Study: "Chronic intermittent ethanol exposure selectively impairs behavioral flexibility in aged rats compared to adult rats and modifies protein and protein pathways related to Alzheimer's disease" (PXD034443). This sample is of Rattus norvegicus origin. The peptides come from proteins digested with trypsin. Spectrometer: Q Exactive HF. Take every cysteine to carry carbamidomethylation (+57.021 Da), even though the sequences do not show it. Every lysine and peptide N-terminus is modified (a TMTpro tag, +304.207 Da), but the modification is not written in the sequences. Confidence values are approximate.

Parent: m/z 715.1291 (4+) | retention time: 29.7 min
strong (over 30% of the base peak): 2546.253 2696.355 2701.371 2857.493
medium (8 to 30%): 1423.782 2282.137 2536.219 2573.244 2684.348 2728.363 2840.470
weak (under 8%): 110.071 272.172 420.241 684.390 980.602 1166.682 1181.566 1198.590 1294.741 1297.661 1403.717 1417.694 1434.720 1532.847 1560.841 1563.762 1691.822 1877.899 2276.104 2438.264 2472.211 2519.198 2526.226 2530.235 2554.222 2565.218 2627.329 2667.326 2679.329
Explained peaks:
- 272.172: y2 +PR
- 684.390: y5 +QQR
- 1198.590: y9
- 1297.661: y10 +V
- 1434.720: y11 +H
- 1563.762: y12 +E
- 1691.822: y13 +Q
- 1877.899: y14 +W
- 2438.264: y16 +KQ
- 420.241: b1 +D
- 980.602: b3 +KQ
- 1166.682: b4 +W
- 1294.741: b5 +Q
- 1423.782: b6 +E
- 1560.841: b7 +H
- 1181.566: y9-17
- 1417.694: y11-17
- 1532.847: a7
- 2857.493: precursor
- 110.071: immonium H
Top candidate: DKQWQEHVQQEEQQRPR, 99%
PTMs: only the fixed ones
Molecular formula: C110[13C]14H195N35[15N]4O38
Mass error: -0.1 ppm
Cleavages seen: 9 of 16
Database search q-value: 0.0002
Taxon: Rattus norvegicus
Order taken from the database: K2-Q3, Q9-E12, Q13-R15, P16-R17